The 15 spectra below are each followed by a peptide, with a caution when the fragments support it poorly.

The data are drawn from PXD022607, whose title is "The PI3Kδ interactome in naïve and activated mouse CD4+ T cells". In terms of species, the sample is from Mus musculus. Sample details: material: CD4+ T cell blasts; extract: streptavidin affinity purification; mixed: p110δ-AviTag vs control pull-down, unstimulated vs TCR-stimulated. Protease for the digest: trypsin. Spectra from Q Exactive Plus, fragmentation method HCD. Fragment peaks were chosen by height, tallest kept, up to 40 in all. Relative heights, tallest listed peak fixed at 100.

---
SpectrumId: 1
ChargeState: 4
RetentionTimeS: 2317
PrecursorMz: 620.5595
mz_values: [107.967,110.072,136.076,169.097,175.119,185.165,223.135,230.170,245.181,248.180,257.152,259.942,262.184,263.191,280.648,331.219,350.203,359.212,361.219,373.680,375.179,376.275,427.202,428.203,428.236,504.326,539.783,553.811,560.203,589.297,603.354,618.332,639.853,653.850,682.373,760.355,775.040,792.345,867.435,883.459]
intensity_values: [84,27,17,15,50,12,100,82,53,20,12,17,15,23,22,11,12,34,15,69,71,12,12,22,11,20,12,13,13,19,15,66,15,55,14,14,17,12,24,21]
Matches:
1. [TMT6plex]-ESPRPPAAAEAPAGSDGEDGGRR (prob. 0.90)
Mods: a TMT 6/10/11-plex tag on the N-terminus; Monoisotopic mass: 2478.2050 Da; Cleavages seen: 10 of 22; Protein match: La-related protein 1 (Larp1, Q6ZQ58)
Explained peaks: 169.097 [internal-PA]; 175.119 [y(1)]; 223.135 [y(4)(2+)]; 230.170 [intact tag]; 280.648 [y(5)(2+)]; 331.219 [y(2)]; 350.203 [b(4)(2+)]; 359.212 [b(1)]; 373.680 [y(7)(2+)]; 428.236 [b(2)-18]; 553.811 [b(9)(2+)]; 618.332 [b(10)(2+)]; 653.850 [b(11)(2+)]; 682.373 [b(4)-17]; 867.435 [b(16)(2+)]

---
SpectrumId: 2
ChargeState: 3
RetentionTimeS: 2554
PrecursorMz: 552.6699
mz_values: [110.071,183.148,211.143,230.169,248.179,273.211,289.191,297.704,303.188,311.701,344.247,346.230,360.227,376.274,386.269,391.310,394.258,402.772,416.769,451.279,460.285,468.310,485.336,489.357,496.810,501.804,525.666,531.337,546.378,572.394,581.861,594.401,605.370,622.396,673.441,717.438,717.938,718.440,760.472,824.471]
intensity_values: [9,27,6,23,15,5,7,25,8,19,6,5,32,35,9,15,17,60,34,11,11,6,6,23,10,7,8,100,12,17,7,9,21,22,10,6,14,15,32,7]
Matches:
1. [TMT6plex]-RVHPISTM[Oxidation]IK[TMT6plex] (prob. 0.99)
Mods: a TMT 6/10/11-plex tag on the N-terminus, oxidation on M8 and a TMT 6/10/11-plex tag on K10; Monoisotopic mass: 1654.9958 Da; Cleavages seen: 8 of 9; Protein match: L-lactate dehydrogenase A chain (Ldha, P06151)
Explained peaks: 110.071 [H immonium]; 230.169 [intact tag]; 303.188 [b(3)-17(2+)]; 311.701 [b(3)(2+)]; 360.227 [b(4)(2+)]; 376.274 [y(1)]; 386.269 [b(1)]; 416.769 [b(5)(2+)]; 451.279 [b(6)-18(2+)]; 460.285 [b(6)(2+)]; 468.310 [b(2)-17]; 485.336 [b(2)]; 489.357 [y(2)]; 501.804 [b(7)-18(2+)]; 531.337 [p-64(3+)]; 572.394 [y(3)-64]; 594.401 [a(3)]; 605.370 [b(3)-17]; 622.396 [b(3)]; 673.441 [y(4)-64]; 760.472 [y(5)-64]; 824.471 [y(5)]

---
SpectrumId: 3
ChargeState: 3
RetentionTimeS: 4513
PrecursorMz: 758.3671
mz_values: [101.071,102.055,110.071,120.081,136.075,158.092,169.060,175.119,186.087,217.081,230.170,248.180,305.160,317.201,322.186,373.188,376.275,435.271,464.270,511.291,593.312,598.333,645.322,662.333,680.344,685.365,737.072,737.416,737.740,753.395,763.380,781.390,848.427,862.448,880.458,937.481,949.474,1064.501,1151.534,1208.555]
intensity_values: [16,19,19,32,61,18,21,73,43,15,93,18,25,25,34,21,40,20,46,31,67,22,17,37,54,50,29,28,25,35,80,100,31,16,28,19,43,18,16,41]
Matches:
1. [TMT6plex]-SFESTVGQGSDTYSYIFR (prob. 0.99)
Mods: a TMT 6/10/11-plex tag on the N-terminus; Monoisotopic mass: 2272.0851 Da; Cleavages seen: 17 of 17; Protein match: Cation-dependent mannose-6-phosphate receptor (M6pr, P24668)
Explained peaks: 101.071 [Q immonium]; 102.055 [E immonium]; 120.081 [F immonium]; 136.075 [Y immonium]; 158.092 [y(1)-17]; 175.119 [y(1)]; 186.087 [internal-GQ]; 217.081 [internal-ES]; 230.170 [intact tag]; 305.160 [y(2)-17]; 317.201 [b(1)]; 322.186 [y(2)]; 435.271 [y(3)]; 464.270 [b(2)]; 593.312 [b(3)]; 598.333 [y(4)]; 662.333 [b(4)-18]; 680.344 [b(4)]; 685.365 [y(5)]; 753.395 [a(5)]; 763.380 [b(5)-18]; 781.390 [b(5)]; 848.427 [y(6)]; 862.448 [b(6)-18]; 880.458 [b(6)]; 937.481 [b(7)]; 949.474 [y(7)]; 1064.501 [y(8)]; 1151.534 [y(9)]; 1208.555 [y(10)]

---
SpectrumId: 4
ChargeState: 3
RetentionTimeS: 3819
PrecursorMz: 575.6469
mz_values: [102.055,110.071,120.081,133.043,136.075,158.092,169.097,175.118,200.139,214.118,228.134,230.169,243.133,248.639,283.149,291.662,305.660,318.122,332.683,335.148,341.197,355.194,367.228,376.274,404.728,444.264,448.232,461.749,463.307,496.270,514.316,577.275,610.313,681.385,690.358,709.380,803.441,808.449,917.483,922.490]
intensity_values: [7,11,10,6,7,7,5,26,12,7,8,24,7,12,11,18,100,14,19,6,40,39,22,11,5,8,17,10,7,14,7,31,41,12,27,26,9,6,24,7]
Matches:
1. [TMT6plex]-HENVVNLIEIC[Carbamidomethyl]R (prob. 0.99)
Mods: a TMT 6/10/11-plex tag on the N-terminus and carbamidomethylation on C11; Monoisotopic mass: 1723.9242 Da; Cleavages seen: 11 of 11; Protein match: Cyclin-dependent kinase 9 (Cdk9, Q99J95)
Explained peaks: 102.055 [E immonium]; 110.071 [H immonium]; 133.043 [C(cam) immonium]; 158.092 [y(1)-17]; 175.118 [y(1)]; 200.139 [internal-NL-28]; 214.118 [internal-NV]; 228.134 [internal-NL]; 230.169 [intact tag]; 243.133 [internal-IE]; 248.639 [b(2)(2+)]; 305.660 [b(3)(2+)]; 318.122 [y(2)-17]; 335.148 [y(2)]; 355.194 [b(4)(2+)]; 367.228 [b(1)]; 404.728 [b(5)(2+)]; 448.232 [y(3)]; 461.749 [b(6)(2+)]; 496.270 [b(2)]; 577.275 [y(4)]; 610.313 [b(3)]; 681.385 [a(4)]; 690.358 [y(5)]; 709.380 [b(4)]; 803.441 [y(6)]; 808.449 [b(5)]; 917.483 [y(7)]; 922.490 [b(6)]

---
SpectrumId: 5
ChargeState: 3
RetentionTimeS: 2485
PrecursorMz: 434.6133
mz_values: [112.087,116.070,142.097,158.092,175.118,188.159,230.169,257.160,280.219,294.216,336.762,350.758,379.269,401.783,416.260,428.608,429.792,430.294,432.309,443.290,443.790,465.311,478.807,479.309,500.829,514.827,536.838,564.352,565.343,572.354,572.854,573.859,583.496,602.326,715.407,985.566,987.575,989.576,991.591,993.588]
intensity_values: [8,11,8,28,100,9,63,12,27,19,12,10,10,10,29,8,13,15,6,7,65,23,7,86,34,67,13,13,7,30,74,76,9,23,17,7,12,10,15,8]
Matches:
1. [TMT6plex]-K[TMT6plex]LGEAAVR (prob. 0.99)
Mods: a TMT 6/10/11-plex tag on the N-terminus and a TMT 6/10/11-plex tag on K1; Monoisotopic mass: 1300.8233 Da; Cleavages seen: 7 of 7; Protein match: Methylcrotonoyl-CoA carboxylase subunit alpha, mitochondrial (Mccc1, Q99MR8)
Explained peaks: 112.087 [R-17 immonium]; 158.092 [y(1)-17]; 175.118 [y(1)]; 230.169 [intact tag]; 257.160 [y(2)-17]; 294.216 [b(1)(2+)]; 350.758 [b(2)(2+)]; 379.269 [b(3)(2+)]; 416.260 [y(4)]; 428.608 [p-18(3+)]; 443.790 [b(4)(2+)]; 479.309 [b(5)(2+)]; 514.827 [b(6)(2+)]; 602.326 [y(6)]; 715.407 [y(7)]

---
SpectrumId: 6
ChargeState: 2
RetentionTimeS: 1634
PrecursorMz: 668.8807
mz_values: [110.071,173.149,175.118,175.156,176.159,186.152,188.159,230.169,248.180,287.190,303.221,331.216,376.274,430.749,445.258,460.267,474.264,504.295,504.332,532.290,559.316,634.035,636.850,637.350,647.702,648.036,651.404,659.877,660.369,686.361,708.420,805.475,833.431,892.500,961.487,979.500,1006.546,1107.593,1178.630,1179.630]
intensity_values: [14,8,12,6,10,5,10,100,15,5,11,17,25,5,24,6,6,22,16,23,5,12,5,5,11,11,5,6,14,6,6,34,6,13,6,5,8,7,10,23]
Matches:
1. [TMT6plex]-TNSPGFQK[TMT6plex] (prob. 0.99)
Mods: a TMT 6/10/11-plex tag on the N-terminus and a TMT 6/10/11-plex tag on K8; Monoisotopic mass: 1335.7552 Da; Cleavages seen: 7 of 7; Protein match: RNA-binding protein 26 (Rbm26, Q6NZN0)
Explained peaks: 230.169 [intact tag]; 303.221 [a(1)]; 331.216 [b(1)]; 376.274 [y(1)]; 445.258 [b(2)]; 504.295 [a(3)]; 504.332 [y(2)]; 532.290 [b(3)]; 651.404 [y(3)]; 659.877 [p-18(2+)]; 660.369 [p-17(2+)]; 686.361 [b(5)]; 708.420 [y(4)]; 805.475 [y(5)]; 833.431 [b(6)]; 892.500 [y(6)]; 961.487 [b(7)]; 1006.546 [y(7)]

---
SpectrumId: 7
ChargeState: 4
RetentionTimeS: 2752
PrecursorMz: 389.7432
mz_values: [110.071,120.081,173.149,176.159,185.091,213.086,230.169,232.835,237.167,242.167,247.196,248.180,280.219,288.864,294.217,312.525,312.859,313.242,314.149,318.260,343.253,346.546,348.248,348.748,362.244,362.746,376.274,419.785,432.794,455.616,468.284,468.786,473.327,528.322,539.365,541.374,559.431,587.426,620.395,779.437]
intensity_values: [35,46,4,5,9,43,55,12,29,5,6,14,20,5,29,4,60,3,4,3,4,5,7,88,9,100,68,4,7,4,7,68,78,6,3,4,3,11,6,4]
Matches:
1. [TMT6plex]-K[TMT6plex]HPDFPK[TMT6plex] (prob. 0.99)
Mods: a TMT 6/10/11-plex tag on the N-terminus, a TMT 6/10/11-plex tag on K1 and a TMT 6/10/11-plex tag on K7; Monoisotopic mass: 1554.9491 Da; Cleavages seen: 5 of 6; Protein match: Nucleolar transcription factor 1 (Ubtf, P25976)
Explained peaks: 110.071 [H immonium]; 120.081 [F immonium]; 185.091 [internal-PD-28]; 213.086 [internal-PD]; 230.169 [intact tag]; 237.167 [y(2)(2+)]; 242.167 [b(2)(3+)]; 294.217 [b(1)(2+)]; 312.859 [b(4)(3+)]; 362.746 [b(2)(2+)]; 376.274 [y(1)]; 468.786 [b(4)(2+)]; 473.327 [y(2)]; 559.431 [a(1)]; 587.426 [b(1)]; 620.395 [y(3)]

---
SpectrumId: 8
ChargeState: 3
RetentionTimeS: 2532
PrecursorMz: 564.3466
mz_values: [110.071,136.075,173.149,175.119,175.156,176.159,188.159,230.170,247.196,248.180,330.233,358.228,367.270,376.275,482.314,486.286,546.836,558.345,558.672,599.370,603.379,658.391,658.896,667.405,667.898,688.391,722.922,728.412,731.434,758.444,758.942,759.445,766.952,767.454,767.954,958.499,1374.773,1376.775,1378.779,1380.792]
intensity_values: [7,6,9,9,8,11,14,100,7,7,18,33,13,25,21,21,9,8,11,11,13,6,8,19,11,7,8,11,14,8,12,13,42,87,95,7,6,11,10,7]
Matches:
1. [TMT6plex]-QQLETEK[TMT6plex]K[TMT6plex] (prob. 0.99)
Mods: a TMT 6/10/11-plex tag on the N-terminus, a TMT 6/10/11-plex tag on K7 and a TMT 6/10/11-plex tag on K8; Monoisotopic mass: 1690.0234 Da; Cleavages seen: 6 of 7; Protein match: Ezrin (Ezr, P26040)
Explained peaks: 230.170 [intact tag]; 330.233 [a(1)]; 358.228 [b(1)]; 367.270 [y(2)(2+)]; 376.275 [y(1)]; 482.314 [y(4)(2+)]; 486.286 [b(2)]; 546.836 [y(5)(2+)]; 558.345 [p-18(3+)]; 558.672 [p-17(3+)]; 599.370 [b(3)]; 603.379 [y(6)(2+)]; 658.896 [y(7)-17(2+)]; 667.405 [y(7)(2+)]; 728.412 [b(4)]; 958.499 [b(6)]

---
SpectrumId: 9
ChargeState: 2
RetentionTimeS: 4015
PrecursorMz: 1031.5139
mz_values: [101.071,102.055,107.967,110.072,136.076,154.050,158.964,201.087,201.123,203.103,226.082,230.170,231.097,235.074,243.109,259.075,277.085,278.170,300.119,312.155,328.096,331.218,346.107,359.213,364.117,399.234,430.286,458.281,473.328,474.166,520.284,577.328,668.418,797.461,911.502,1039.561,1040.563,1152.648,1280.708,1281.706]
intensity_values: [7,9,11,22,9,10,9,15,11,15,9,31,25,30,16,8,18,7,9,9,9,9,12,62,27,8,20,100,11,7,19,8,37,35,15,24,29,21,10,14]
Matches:
1. [TMT6plex]-EVPLENQLQSM[Oxidation]EVTEA (prob. 0.99)
Mods: a TMT 6/10/11-plex tag on the N-terminus and oxidation on M11; Monoisotopic mass: 2061.0139 Da; Cleavages seen: 8 of 15; Protein match: Serine--tRNA ligase, cytoplasmic (Sars1, P26638)
Explained peaks: 101.071 [Q immonium]; 102.055 [E immonium]; 201.087 [y(2)-18]; 201.123 [internal-VT]; 203.103 [internal-TE-28]; 230.170 [intact tag]; 231.097 [internal-TE]; 235.074 [internal-SM[Oxidation]]; 243.109 [internal-NQ]; 259.075 [internal-M[Oxidation]E-18]; 277.085 [internal-M[Oxidation]E]; 331.218 [a(1)]; 346.107 [internal-SM[Oxidation]E-18]; 359.213 [b(1)]; 364.117 [internal-SM[Oxidation]E]; 430.286 [a(2)]; 458.281 [b(2)]; 668.418 [b(4)]; 797.461 [b(5)]; 911.502 [b(6)]; 1039.561 [b(7)]; 1040.563 [b(7) M+1]; 1152.648 [b(8)]; 1280.708 [b(9)]; 1281.706 [b(9) M+1]

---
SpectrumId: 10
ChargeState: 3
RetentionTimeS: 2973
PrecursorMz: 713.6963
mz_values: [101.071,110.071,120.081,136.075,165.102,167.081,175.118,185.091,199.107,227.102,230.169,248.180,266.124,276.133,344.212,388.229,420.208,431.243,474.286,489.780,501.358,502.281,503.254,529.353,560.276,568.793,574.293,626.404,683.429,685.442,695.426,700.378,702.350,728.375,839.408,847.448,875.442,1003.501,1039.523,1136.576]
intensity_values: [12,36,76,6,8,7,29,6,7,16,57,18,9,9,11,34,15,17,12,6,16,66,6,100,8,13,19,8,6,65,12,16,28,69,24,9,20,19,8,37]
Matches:
1. [TMT6plex]-NSAPEFQPSLHQADNVR (prob. 0.99)
Mods: a TMT 6/10/11-plex tag on the N-terminus; Monoisotopic mass: 2138.0708 Da; Cleavages seen: 13 of 16; Protein match: CREB-regulated transcription coactivator 3 (Crtc3, Q91X84)
Explained peaks: 101.071 [Q immonium]; 110.071 [H immonium]; 120.081 [F immonium]; 167.081 [internal-PS-18]; 175.118 [y(1)]; 185.091 [internal-PS]; 199.107 [internal-PE-28]; 227.102 [internal-PE]; 230.169 [intact tag]; 266.124 [internal-HQ]; 276.133 [internal-FQ]; 344.212 [b(1)]; 388.229 [y(3)]; 420.208 [y(7)(2+)]; 431.243 [b(2)]; 474.286 [a(3)]; 502.281 [b(3)]; 503.254 [y(4)]; 560.276 [y(10)-17(2+)]; 568.793 [y(10)(2+)]; 574.293 [y(5)]; 700.378 [a(5)]; 702.350 [y(6)]; 728.375 [b(5)]; 839.408 [y(7)]; 847.448 [a(6)]; 875.442 [b(6)]; 1003.501 [b(7)]; 1039.523 [y(9)]; 1136.576 [y(10)]

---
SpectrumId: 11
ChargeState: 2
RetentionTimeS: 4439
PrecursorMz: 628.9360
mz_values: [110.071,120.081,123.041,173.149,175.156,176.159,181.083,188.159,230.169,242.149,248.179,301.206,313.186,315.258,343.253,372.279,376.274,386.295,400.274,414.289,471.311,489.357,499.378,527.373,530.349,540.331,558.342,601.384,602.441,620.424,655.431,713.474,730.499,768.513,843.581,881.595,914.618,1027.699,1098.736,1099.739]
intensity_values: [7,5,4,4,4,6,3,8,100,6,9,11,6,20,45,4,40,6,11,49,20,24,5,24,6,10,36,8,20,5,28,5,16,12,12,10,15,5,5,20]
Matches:
1. [TMT6plex]-LAIQLLK[TMT6plex] (prob. 0.95)
2. [TMT6plex]-LAIQILK[TMT6plex] (prob. 0.05)
Mass alone cannot separate the I and L versions.
Mods: a TMT 6/10/11-plex tag on the N-terminus and a TMT 6/10/11-plex tag on K7; Monoisotopic mass: 1255.8633 Da; Cleavages seen: 6 of 6
Explained peaks (best match): 230.169 [intact tag]; 242.149 [internal-IQ]; 313.186 [internal-AIQ]; 315.258 [a(1)]; 343.253 [b(1)]; 376.274 [y(1)]; 386.295 [a(2)]; 414.289 [b(2)]; 489.357 [y(2)]; 499.378 [a(3)]; 527.373 [b(3)]; 602.441 [y(3)]; 620.424 [p-17(2+)]; 655.431 [b(4)]; 713.474 [y(4)-17]; 730.499 [y(4)]; 768.513 [b(5)]; 843.581 [y(5)]; 881.595 [b(6)]; 914.618 [y(6)]

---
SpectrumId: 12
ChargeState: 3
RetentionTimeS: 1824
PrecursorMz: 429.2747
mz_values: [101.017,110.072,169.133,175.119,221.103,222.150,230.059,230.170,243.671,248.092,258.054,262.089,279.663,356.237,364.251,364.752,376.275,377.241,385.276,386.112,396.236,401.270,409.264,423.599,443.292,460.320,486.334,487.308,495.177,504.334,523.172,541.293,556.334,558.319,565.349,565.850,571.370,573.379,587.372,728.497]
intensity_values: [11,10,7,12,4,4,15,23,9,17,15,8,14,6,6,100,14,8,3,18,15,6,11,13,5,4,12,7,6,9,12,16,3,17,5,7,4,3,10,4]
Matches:
1. [TMT6plex]-GRDPVK[TMT6plex]R (prob. 0.65)
Explained peaks: 175.119 [y(1)]; 222.150 [b(2)(2+)]; 230.170 [intact tag]; 279.663 [b(3)(2+)]; 356.237 [y(4)-17(2+)]; 364.752 [y(4)(2+)]; 423.599 [p-17(3+)]; 443.292 [b(2)]; 541.293 [b(3)-17]; 558.319 [b(3)]; 728.497 [y(4)]

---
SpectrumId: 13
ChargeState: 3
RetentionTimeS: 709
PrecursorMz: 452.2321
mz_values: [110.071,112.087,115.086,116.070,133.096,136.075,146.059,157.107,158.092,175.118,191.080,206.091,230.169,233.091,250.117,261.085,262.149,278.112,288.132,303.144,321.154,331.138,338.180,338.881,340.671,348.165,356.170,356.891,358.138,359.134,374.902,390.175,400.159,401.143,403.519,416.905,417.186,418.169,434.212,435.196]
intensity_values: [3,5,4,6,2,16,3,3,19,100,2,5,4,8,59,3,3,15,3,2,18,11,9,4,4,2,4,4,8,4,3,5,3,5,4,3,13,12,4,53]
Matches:
1. [TMT6plex]-SSSRGPYESR (prob. 0.60)
Explained peaks: 112.087 [R-17 immonium]; 136.075 [Y immonium]; 157.107 [y(1)-18]; 158.092 [y(1)-17]; 175.118 [y(1)]; 230.169 [intact tag]; 262.149 [y(2)]

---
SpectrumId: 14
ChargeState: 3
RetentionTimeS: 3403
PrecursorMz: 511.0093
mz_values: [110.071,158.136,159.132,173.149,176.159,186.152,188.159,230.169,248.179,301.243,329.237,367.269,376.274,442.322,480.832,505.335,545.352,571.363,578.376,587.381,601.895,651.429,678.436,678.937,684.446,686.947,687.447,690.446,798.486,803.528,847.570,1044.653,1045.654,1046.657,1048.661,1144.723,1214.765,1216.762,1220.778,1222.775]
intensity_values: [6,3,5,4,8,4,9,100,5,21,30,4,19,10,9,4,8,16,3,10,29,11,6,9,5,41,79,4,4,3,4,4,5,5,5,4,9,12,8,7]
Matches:
1. [TMT6plex]-VLELNK[TMT6plex]K[TMT6plex] (prob. 0.99)
Mods: a TMT 6/10/11-plex tag on the N-terminus, a TMT 6/10/11-plex tag on K6 and a TMT 6/10/11-plex tag on K7; Monoisotopic mass: 1530.0113 Da; Cleavages seen: 6 of 6; Protein match: Tyrosine-protein phosphatase non-receptor type 6 (Ptpn6, P29351)
Explained peaks: 230.169 [intact tag]; 301.243 [a(1)]; 329.237 [b(1)]; 367.269 [y(2)(2+)]; 376.274 [y(1)]; 442.322 [b(2)]; 480.832 [y(4)(2+)]; 505.335 [p-17(3+)]; 545.352 [y(5)(2+)]; 571.363 [b(3)]; 578.376 [b(6)(2+)]; 601.895 [y(6)(2+)]; 684.446 [b(4)]; 798.486 [b(5)]; 847.570 [y(3)]

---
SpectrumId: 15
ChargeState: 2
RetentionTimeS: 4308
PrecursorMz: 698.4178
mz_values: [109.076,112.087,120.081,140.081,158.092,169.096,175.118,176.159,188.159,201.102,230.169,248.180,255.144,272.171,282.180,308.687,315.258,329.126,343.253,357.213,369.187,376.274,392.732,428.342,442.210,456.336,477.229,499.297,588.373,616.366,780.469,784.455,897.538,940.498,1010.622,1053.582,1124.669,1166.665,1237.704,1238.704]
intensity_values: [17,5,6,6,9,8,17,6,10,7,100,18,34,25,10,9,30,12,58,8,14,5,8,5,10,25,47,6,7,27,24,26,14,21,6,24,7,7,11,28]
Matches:
1. [TMT6plex]-LIC[Carbamidomethyl]PAILNPR (prob. 0.99)
Mods: a TMT 6/10/11-plex tag on the N-terminus and carbamidomethylation on C3; Monoisotopic mass: 1394.8271 Da; Cleavages seen: 8 of 9; Protein match: Ras GTPase-activating protein 1 (Rasa1, E9PYG6)
Explained peaks: 112.087 [R-17 immonium]; 158.092 [y(1)-17]; 169.096 [internal-PA]; 175.118 [y(1)]; 230.169 [intact tag]; 255.144 [y(2)-17]; 272.171 [y(2)]; 282.180 [internal-PAI]; 315.258 [a(1)]; 329.126 [internal-C[Carbamidomethyl]PA]; 343.253 [b(1)]; 369.187 [y(3)-17]; 428.342 [a(2)]; 442.210 [internal-IC[Carbamidomethyl]PA]; 456.336 [b(2)]; 499.297 [y(4)]; 588.373 [a(3)]; 616.366 [b(3)]; 780.469 [y(7)]; 784.455 [b(5)]; 897.538 [b(6)]; 940.498 [y(8)]; 1010.622 [b(7)]; 1053.582 [y(9)]; 1124.669 [b(8)]